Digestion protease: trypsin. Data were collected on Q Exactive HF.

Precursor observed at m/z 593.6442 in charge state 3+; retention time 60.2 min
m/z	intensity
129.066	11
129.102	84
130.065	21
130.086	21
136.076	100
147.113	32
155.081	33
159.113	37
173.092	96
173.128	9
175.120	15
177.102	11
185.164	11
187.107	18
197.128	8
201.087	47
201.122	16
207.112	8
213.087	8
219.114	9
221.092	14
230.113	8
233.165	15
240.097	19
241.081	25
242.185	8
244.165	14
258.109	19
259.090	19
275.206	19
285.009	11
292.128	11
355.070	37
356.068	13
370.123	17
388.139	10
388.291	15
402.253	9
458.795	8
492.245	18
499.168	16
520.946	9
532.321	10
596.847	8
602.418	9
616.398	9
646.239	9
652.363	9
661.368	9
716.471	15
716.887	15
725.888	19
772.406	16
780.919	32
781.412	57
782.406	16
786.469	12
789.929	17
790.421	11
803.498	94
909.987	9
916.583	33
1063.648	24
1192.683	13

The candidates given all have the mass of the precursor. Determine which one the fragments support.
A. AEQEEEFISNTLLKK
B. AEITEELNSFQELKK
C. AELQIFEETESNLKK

A
How many b and y ions does each candidate match? 17 for A, 5 for B and 5 for C.

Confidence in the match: 99%
Assigned peaks: 129.102 y1-H2O, 130.086 y1-NH3, 147.113 y1, 173.092 a2, 173.128 int. IS-CO, 201.087 b2, 201.122 int. IS, 230.113 int. EQ-CO, 240.097 int. EQ-H2O, 241.081 int. EE-H2O, 242.185 int. LK, 258.109 int. EQ, 259.090 int. EE, 275.206 y2, 388.291 y3, 402.253 y7^2, 458.795 y8^2, 532.321 y9^2, 596.847 y10^2, 602.418 y5, 652.363 y11-H2O^2, 661.368 y11^2, 716.471 y6, 716.887 y12-H2O^2, 725.888 y12^2, 780.919 y13-H2O^2, 781.412 y13-NH3^2, 786.469 y7-NH3, 789.929 y13^2, 803.498 y7, 916.583 y8, 1063.648 y9, 1192.683 y10